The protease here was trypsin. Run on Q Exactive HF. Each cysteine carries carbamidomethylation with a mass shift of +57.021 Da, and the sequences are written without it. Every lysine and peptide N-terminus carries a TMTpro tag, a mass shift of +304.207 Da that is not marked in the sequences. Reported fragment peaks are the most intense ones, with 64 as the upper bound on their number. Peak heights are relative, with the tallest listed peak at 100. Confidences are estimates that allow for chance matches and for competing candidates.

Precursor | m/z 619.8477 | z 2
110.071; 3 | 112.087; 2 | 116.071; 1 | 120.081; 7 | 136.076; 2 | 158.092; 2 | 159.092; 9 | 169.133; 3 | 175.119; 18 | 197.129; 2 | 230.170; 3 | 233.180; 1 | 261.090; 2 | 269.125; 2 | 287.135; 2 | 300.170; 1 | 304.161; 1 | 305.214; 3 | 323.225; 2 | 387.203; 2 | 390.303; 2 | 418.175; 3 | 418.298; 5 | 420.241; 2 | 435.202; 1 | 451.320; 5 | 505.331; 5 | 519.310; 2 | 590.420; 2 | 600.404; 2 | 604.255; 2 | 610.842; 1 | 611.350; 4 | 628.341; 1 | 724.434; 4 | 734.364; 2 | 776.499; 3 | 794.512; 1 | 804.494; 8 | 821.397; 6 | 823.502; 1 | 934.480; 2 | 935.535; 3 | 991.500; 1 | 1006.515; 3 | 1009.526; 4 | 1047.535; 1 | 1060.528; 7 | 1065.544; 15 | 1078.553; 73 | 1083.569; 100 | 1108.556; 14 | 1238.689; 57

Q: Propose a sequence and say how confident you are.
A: LSLWMER (confidence 99%)

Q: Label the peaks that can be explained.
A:
112.087: R-NH3 immonium
158.092: y1-NH3
159.092: W immonium
175.119: y1
287.135: y2-NH3
304.161: y2
305.214: cleaved tag
390.303: a1
418.175: y3-NH3
418.298: b1
435.202: y3
505.331: b2
590.420: a3
600.404: b3-H2O
604.255: y4-NH3
610.842: p-H2O²⁺
734.364: y5
776.499: a4
804.494: b4
821.397: y6
935.535: b5
1238.689: p

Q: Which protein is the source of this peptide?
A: DnaJ homolog subfamily C member 16 (Dnajc16, Q5FVM7), residues 747 to 753.